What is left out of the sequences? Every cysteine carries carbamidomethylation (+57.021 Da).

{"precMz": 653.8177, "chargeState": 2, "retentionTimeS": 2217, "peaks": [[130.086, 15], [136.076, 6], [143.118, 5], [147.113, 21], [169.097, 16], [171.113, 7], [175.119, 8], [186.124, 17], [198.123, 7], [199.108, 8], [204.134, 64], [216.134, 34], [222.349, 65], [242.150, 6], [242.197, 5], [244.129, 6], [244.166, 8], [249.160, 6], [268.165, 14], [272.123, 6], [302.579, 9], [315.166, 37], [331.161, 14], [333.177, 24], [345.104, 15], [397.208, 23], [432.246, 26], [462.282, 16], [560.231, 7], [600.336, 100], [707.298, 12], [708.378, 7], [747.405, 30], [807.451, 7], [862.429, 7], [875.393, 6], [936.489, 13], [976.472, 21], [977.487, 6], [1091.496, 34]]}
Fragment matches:
| m/z | ion |
|---|---|
| 147.11 | y1 +K |
| 204.13 | y2 +G |
| 333.18 | y3 +E |
| 432.25 | y4 +V |
| 600.34 | y6 +PA |
| 747.41 | y7 +F |
| 862.43 | y8 +D |
| 976.47 | y9 +N |
| 1091.50 | y10 +D |
| 216.13 | b2 +SK |
| 331.16 | b3 +D |
| 560.23 | b5 +ND |
| 707.30 | b6 +F |
| 875.39 | b8 +PA |
| 130.09 | y1-NH3 |
| 186.12 | y2-H2O |
| 315.17 | y3-H2O |
| 198.12 | b2-H2O |
| 199.11 | b2-NH3 |
| 143.12 | AV-CO internal |
| 169.10 | PA internal |
| 171.11 | AV internal |
| 244.13 | KD internal |
| 268.17 | PAV internal |
| 345.10 | DND internal |
| 397.21 | PAVE internal |
Suggested sequence: SKDNDFPAVEGK, almost certain, 99%
Chemical formula: C56H87N15O21
Monoisotopic mass: 1305.6201 Da
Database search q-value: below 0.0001
Source protein: Rhodanese domain-containing protein (KK1_033681, A0A151RQJ2)
Position in protein: 179-190
Observed mass: 1305.621 Da

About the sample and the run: The sample was sourced from Cajanus cajan. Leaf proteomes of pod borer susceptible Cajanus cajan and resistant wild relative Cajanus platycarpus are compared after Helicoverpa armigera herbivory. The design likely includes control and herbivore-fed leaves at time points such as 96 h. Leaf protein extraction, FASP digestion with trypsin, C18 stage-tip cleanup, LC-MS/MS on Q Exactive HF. Sample details: material: leaf. Digestion enzyme: trypsin. Recorded on Q Exactive HF.